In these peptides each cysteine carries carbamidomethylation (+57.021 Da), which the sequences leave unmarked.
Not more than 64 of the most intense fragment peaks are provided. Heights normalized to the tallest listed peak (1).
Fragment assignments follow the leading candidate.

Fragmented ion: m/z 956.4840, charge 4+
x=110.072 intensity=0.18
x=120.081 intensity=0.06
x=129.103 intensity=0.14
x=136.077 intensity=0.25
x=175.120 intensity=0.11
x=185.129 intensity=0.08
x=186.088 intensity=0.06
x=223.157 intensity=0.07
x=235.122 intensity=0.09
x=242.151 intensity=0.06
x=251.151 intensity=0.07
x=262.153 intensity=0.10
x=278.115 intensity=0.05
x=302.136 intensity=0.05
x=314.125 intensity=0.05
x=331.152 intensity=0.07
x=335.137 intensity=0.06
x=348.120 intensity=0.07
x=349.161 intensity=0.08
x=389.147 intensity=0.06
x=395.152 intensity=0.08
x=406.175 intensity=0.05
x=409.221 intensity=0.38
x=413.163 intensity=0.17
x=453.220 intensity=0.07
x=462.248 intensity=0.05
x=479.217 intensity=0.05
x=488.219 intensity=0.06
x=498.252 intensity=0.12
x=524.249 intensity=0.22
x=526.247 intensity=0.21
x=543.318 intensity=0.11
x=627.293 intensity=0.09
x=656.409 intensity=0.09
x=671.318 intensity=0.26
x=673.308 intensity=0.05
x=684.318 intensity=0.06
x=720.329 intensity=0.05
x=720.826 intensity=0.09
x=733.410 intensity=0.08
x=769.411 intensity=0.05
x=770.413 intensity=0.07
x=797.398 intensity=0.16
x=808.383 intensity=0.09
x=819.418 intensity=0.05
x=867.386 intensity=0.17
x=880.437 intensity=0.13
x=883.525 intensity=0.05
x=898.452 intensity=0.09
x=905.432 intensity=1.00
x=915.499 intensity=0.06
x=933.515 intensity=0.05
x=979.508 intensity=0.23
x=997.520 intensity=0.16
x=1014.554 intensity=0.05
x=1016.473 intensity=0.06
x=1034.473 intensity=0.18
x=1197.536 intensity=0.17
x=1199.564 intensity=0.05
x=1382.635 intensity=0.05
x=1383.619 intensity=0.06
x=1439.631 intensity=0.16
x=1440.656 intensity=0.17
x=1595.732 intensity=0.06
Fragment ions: y1 +R = 175.120, y2 +S = 262.153, y3 +F = 409.221, y4 +D = 524.249, y5 +F = 671.318, y6 +H = 808.383, y7 +P = 905.432, y7(2+) = 453.220, y8 +E = 1034.473, y9 +Y = 1197.536, y11 +GQ = 1382.635, y12 +G = 1439.631, y12(2+) = 720.329, y14 +GV = 1595.732, b3 +M(ox)QH = 413.163, b4 +I = 526.247, b5 +T = 627.293, b6 +G = 684.318, b7 +L = 797.398, b8 +T = 898.452, b9 +V = 997.520, b14(2+) = 770.413, y8-H2O = 1016.473, b3-H2O = 395.152, b4-CH4SO = 462.248, b8-H2O = 880.437, b9-CH4SO = 933.515, b9-H2O = 979.508, a4 = 498.252, a7 = 769.411, internal-AN = 186.088, internal-HI-CO = 223.157, internal-PH = 235.122, internal-LQ = 242.151, internal-HI = 251.151, internal-NY = 278.115, internal-TAE = 302.136, internal-NYG = 335.137, internal-ANYG = 406.175, immonium H = 110.072, immonium F = 120.081, immonium Y = 136.077
Sequence: M(ox)QHITGLTVKTAELLQVANYGVGGQYEPHFDFSR, probability 99%
Modifications: oxidation on M1 | Chemical formula: C171H260N46O52S | Calculated mass: 3821.8835 Da | Mass error: +6.1 ppm | Bond coverage: 20 of 33 | Protein match: Prolyl 4-hydroxylase subunit alpha-2 (P4HA2, O15460) | Measured neutral mass: 3821.907 Da | Stretches of unproven order: M1-H3, K10-L14, L15-Y20, G21-V22, G24-Q25

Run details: Derived from Homo sapiens. Cleavage enzyme: trypsin. Fragmented by HCD.